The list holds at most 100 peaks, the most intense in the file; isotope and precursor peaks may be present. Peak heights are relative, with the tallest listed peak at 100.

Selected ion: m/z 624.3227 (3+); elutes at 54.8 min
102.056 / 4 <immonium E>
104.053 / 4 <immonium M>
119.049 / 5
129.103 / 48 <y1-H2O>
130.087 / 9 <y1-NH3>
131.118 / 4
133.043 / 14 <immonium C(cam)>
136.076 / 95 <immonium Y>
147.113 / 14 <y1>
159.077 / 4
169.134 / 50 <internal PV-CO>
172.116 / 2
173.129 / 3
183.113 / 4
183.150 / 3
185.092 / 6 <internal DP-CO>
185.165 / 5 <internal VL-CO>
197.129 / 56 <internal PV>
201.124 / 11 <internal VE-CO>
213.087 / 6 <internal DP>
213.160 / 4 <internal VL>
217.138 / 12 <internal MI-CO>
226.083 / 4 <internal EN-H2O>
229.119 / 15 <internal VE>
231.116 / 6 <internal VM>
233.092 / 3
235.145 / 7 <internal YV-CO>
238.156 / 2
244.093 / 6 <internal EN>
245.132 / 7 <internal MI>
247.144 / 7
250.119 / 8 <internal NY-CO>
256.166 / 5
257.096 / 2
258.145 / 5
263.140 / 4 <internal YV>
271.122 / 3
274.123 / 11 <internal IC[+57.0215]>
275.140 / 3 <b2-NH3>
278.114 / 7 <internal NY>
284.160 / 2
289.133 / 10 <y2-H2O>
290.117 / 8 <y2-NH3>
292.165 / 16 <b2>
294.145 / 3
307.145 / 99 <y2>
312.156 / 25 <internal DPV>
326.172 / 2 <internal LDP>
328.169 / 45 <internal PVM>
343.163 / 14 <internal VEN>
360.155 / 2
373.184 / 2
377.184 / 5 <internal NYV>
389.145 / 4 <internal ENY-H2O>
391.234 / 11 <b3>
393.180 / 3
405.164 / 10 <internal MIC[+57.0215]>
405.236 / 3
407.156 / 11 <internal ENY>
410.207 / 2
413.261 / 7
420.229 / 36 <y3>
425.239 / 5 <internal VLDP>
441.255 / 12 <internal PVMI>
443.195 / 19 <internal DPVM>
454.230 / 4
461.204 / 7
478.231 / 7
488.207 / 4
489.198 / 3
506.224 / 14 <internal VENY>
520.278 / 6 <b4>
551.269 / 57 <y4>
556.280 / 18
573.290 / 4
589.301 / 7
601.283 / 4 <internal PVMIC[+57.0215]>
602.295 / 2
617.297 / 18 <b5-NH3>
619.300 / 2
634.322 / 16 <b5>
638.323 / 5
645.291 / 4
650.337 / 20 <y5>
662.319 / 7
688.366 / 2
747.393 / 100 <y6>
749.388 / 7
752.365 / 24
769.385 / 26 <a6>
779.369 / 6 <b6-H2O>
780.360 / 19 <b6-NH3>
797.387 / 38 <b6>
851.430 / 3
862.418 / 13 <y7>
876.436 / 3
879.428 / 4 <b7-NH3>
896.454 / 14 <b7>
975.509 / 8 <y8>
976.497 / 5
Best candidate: YKVENYVLDPVMIC[+57.0215]K
Est. probability: 0.99
Elemental formula: C85H135N19O24S2
Calculated mass: 1869.9369 Da
Precursor error: +5.0 ppm
Intensity explained: 85%
Measured neutral mass: 1869.946 Da
Residues the ladder does not order: Y1-K2

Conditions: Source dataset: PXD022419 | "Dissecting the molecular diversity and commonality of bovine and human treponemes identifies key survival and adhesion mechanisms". enzyme=trypsin. The measurements were made on Q Exactive.